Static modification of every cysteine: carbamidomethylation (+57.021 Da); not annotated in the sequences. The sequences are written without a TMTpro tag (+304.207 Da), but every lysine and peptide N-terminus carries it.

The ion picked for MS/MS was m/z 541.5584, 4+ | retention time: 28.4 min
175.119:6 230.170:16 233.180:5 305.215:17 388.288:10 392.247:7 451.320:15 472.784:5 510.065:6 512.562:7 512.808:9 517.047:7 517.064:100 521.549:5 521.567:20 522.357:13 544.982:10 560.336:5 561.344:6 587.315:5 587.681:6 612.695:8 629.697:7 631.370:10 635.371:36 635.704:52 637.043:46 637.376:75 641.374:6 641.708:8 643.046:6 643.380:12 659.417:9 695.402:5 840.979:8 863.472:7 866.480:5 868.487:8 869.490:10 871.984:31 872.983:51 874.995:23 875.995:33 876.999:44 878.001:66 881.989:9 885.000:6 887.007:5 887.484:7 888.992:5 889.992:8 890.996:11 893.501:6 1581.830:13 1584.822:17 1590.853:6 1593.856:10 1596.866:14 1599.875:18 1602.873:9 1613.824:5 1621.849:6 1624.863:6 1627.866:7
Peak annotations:
305.22  tag ion
392.25  b1
451.32  y1
472.78  y5++
517.06  p-H3PO4++++
522.36  y2
560.34  b3-H3PO4
561.34  b5-H3PO4++
659.42  y3
Peptide call: SVS[+79.9663]KEREHAK 95%
Mods: phosphorylation on S3; Monoisotopic mass: 2162.2031 Da; Matched intensity: 18%; Backbone bonds with an ion: 5 of 9; Neutral mass: 2162.204 Da

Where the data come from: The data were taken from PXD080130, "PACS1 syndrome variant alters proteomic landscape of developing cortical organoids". The sample material stems from Homo sapiens. Recorded for this sample: material: cortical organoids. The protease here was trypsin. The mass spectrometer used was Orbitrap Fusion Lumos, with HCD as the fragmentation method.